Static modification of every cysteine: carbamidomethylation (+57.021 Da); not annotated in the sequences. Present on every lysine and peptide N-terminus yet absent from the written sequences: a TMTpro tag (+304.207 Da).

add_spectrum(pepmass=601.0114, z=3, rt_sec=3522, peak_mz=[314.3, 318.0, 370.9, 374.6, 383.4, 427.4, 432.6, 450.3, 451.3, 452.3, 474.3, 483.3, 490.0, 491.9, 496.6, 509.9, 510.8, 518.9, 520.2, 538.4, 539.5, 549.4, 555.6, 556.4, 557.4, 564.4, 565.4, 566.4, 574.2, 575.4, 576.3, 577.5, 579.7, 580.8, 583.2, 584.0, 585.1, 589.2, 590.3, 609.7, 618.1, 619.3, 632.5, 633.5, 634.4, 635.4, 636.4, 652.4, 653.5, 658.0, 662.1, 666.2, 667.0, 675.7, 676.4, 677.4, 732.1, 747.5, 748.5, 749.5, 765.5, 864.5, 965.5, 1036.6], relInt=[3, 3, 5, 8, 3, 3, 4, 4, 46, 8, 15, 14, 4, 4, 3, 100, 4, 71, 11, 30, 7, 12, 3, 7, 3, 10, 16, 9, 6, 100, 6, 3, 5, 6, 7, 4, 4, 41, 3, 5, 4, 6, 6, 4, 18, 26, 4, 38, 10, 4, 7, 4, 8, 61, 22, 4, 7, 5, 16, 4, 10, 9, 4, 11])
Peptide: DTTLETALNSK [99%]
Elemental formula: C65[13C]14H135N15[15N]4O27
Theoretical neutral mass: 1800.0126 Da
Precursor error: -0.1 ppm
Intensity explained: 68%
Measured neutral mass: 1800.012 Da
Stretches of unproven order: D1-E5
Annotation:
  451.3 y1
  538.4 y2
  652.4 y3
  765.5 y4
  864.5 b5
  965.5 b6
  483.3 b6²⁺
  1036.6 b7
  518.9 b7²⁺
  575.4 b8²⁺
  675.7 b10²⁺
  634.4 y3-H2O
  635.4 y3-NH3
  747.5 y4-H2O
  748.5 y4-NH3
  474.3 b6-H2O²⁺
  509.9 b7-H2O²⁺
  452.3 y1 13C
  539.5 y2 13C
  636.4 y3-NH3 13C
  653.5 y3 13C
  749.5 y4-NH3 13C

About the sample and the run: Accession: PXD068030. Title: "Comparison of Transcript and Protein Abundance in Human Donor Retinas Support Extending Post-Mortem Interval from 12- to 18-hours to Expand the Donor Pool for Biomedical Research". The sample is from Homo sapiens. enzyme=trypsin. The measurements used Orbitrap Eclipse as the mass spectrometer and CID for fragmentation. Low-resolution MS/MS; allow 0.5 m/z on fragment masses.